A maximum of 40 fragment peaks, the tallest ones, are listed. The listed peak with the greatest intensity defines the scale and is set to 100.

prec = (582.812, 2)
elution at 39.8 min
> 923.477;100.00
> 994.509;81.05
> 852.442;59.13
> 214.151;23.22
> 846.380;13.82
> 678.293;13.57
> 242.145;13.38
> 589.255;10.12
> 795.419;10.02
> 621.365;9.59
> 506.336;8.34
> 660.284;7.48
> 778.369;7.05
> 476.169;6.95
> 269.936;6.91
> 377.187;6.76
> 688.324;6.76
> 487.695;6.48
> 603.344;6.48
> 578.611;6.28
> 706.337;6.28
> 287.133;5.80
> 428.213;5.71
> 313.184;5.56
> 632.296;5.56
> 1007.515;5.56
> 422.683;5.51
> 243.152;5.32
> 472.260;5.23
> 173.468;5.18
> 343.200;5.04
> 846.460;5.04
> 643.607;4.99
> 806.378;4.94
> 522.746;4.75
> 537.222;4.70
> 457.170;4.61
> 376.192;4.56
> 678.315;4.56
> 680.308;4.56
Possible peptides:
#1 [+57.0215]-IAAGSSDFLVK (confidence 0.85)
Modifications: carbamidomethylation on the N-terminus
Calculated monoisotopic mass: 1163.6186 Da
Share of listed intensity explained: 66%
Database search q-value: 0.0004
Organism: Homo sapiens
Fragment assignments:
214.151: a2
242.145: b2
287.133: AAGS internal
313.184: b3
506.336: y4
603.344: y5-H2O
621.365: y5
778.369: a8
795.419: y7
806.378: b8
852.442: y8
923.477: y9
994.509: y10

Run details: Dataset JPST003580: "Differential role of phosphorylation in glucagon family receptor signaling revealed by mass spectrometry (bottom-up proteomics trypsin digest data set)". Sample origin: Homo sapiens. FreeStyle 293-F lysates; anti-FLAG (or streptavidin) enrichment on AssayMap Bravo; reduction, alkylation, trypsin/Lys-C digest; nanoElute C18 80 min gradient on timsTOF Pro, DDA-PASEF and DIA-PASEF; Mascot search and Skyline quantification. Experimental condition: strain: FreeStyle 293-F; material: cells; treatment: vehicle (DMSO); time: 10 min. Enzyme used for proteolysis: trypsin.